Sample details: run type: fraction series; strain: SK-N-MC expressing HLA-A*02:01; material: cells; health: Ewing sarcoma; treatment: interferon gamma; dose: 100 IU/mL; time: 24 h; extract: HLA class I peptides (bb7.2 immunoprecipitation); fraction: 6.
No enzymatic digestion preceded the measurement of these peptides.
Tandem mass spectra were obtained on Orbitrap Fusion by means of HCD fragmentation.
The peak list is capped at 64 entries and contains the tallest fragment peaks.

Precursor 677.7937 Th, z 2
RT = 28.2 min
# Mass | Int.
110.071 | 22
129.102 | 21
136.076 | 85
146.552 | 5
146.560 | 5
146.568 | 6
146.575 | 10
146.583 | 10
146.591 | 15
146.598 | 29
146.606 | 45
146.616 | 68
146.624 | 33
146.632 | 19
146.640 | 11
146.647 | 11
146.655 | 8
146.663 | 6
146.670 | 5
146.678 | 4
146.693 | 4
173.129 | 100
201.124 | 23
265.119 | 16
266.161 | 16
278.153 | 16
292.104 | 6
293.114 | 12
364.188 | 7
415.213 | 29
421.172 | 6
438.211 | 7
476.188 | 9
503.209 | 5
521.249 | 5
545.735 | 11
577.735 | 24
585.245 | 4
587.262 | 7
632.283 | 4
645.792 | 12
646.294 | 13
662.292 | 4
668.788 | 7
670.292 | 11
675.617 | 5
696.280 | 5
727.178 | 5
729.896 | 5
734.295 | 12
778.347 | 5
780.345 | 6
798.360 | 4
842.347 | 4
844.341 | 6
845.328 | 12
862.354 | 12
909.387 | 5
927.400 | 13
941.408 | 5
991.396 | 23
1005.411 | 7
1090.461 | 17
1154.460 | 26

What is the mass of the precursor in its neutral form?
In daltons, 1353.573, from (m/z − 1.00728) × 2.

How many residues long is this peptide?
Number of residues: 11.

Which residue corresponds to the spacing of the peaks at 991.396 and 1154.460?
Taking the difference yields 163.064, in agreement with tyrosine (Y), residue mass 163.063.

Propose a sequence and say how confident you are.
SLYEQM(+15.99)GDHKM, 99%

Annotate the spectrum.
110.071 is immonium H, 136.076 is immonium Y, 173.129 is a2, 201.124 is b2, 265.119 is int. YE-CO, 266.161 is int. HK, 278.153 is y2, 293.114 is int. YE, 364.188 is b3, 415.213 is y3, 421.172 is int. YEQ, 438.211 is int. GDHK, 545.735 is y9-CH4SO^2, 577.735 is y9^2, 587.262 is y5, 645.792 is precursor-CH4SO^2, 646.294 is precursor-CH4SO^2 M+1, 668.788 is precursor-H2O^2, 734.295 is y6, 798.360 is y7-CH4SO, 844.341 is y7-H2O, 845.328 is y7-NH3, 862.354 is y7, 927.400 is y8-CH4SO, 991.396 is y8, 1090.461 is y9-CH4SO, 1154.460 is y9

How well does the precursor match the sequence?
Computed m/z 677.7919, giving +2.6 ppm error.

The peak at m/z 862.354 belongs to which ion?
m/z 862.354 = y7; the last 7 residues (QMGDHKM), charge 1+.

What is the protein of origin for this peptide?
General transcription factor 3C polypeptide 3 (GTF3C3, Q9Y5Q9), residues 259 to 269.